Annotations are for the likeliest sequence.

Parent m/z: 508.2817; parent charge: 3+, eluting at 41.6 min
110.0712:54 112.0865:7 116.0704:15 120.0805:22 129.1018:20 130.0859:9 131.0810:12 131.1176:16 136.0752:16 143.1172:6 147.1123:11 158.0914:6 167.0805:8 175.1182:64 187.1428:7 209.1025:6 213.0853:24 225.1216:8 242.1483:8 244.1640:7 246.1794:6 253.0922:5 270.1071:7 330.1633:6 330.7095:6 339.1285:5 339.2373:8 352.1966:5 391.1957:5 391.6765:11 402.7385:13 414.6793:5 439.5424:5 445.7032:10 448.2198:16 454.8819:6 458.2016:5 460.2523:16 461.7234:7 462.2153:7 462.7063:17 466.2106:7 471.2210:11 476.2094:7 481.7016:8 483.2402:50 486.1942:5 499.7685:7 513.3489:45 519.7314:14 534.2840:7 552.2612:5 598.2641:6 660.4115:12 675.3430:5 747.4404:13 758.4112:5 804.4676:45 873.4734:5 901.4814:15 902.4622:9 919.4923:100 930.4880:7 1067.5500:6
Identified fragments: imm H at 110.0712, y1-H2O at 129.1018, y1-NH3 at 130.0859, imm Y at 136.0752, y1 at 147.1123, b2-NH3 at 225.1216, b2 at 242.1483, y2 at 246.1794, y9^2+ at 534.2840, y8 at 930.4880, y9 at 1067.5500
Proposed sequence: LQTLHDVGLHYVK
Estimated probability: 90%
Modifications: none; Monoisotopic mass: 1521.8304 Da; Precursor mass error: -4.7 ppm; Backbone bonds with an ion: 5 of 12; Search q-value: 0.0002; Protein: UvrABC system protein A (uvrA, A0A0K2G7P1); Taxon: Nitrospira moscoviensis

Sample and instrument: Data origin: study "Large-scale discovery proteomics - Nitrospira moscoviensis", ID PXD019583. Sample source (organism): Nitrospira moscoviensis. Sample conditions: run type: fraction series; strain: M-1; genome: NZ_CP011801.1; material: cells; medium: NOB mineral salts medium with nitrite; setting: membrane bioreactor, steady state; extract: soluble protein fraction, high pH reversed-phase fractionated; fraction: high pH fraction 5. Protein cleavage by trypsin. Recorded on Q Exactive.